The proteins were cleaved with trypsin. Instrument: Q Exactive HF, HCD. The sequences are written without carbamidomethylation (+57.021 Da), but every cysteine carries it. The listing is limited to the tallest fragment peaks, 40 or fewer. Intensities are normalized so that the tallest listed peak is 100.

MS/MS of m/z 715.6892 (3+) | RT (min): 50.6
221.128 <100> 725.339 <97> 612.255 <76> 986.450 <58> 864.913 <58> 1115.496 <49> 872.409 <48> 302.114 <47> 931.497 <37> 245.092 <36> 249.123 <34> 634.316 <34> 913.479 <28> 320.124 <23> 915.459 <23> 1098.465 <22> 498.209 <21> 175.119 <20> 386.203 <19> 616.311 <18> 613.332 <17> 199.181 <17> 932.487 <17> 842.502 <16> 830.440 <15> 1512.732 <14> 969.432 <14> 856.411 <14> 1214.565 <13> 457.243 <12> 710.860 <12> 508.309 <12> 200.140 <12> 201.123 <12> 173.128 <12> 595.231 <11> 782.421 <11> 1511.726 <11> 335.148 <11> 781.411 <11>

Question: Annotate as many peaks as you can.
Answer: {"internal-VT-CO": 173.128, "y1+": 175.119, "internal-KA": 200.140, "internal-VT": 201.123, "a2+": 221.128, "b2+": 249.123, "y2+": 335.148, "internal-ADKA": 386.203, "b9-H2O++": 457.243, "y3+": 498.209, "y4-NH3+": 595.231, "y4+": 612.255, "b6-H2O+": 616.311, "b6+": 634.316, "b13++": 710.860, "y5+": 725.339, "b8+": 830.440, "y6+": 872.409, "b9-H2O+": 913.479, "b9+": 931.497, "y7-NH3+": 969.432, "y7+": 986.450, "y8-NH3+": 1098.465, "y8+": 1115.496, "y9+": 1214.565, "y12+": 1511.726, "y12+ iso1": 1512.732}

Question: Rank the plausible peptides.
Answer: TFADKAPVTVENFLNYCR, probability 99%

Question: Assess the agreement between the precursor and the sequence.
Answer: The expected m/z is 715.6860, making the error +4.5 ppm.